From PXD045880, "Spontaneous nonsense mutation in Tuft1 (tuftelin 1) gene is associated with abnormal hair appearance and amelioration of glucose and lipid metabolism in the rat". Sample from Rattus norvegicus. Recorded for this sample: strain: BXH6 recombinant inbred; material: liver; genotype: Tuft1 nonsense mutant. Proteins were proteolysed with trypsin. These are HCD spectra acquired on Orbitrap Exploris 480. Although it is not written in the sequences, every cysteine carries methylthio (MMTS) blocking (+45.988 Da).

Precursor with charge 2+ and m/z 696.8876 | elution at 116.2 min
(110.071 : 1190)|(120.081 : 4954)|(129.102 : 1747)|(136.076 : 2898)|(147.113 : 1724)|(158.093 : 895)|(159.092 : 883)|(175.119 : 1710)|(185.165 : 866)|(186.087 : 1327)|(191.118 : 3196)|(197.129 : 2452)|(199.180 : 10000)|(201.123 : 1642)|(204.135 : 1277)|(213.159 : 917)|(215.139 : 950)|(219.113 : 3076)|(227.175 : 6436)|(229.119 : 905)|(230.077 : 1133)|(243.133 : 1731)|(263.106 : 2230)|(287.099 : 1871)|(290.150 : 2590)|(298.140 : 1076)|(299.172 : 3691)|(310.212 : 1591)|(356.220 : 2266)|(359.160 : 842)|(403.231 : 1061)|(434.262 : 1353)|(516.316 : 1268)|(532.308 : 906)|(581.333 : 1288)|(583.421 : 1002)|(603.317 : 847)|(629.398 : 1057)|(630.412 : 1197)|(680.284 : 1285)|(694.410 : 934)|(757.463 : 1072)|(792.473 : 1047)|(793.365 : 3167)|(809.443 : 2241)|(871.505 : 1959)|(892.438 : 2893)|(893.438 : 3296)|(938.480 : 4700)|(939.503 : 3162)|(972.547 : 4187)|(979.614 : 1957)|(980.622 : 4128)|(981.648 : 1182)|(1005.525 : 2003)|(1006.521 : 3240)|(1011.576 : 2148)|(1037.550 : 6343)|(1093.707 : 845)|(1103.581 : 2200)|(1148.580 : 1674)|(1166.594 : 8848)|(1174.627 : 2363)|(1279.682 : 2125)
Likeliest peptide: ILEVEDLFSSLK
Confidence: firm, 99%
Modified residues: none; Mass error: +4.2 ppm; Protein match: Protein PALS1 (Pals1, B4F7E7); Location: 121-132
Peak annotations: 147.113: y1 | 434.262: y4 | 581.333: y5 | 694.410: y6 | 809.443: y7 | 938.480: y8 | 1037.550: y9 | 1166.594: y10 | 1279.682: y11 | 227.175: b2 | 356.220: b3 | 129.102: y1-H2O | 1148.580: y10-H2O | 199.180: a2 | 120.081: Imm-F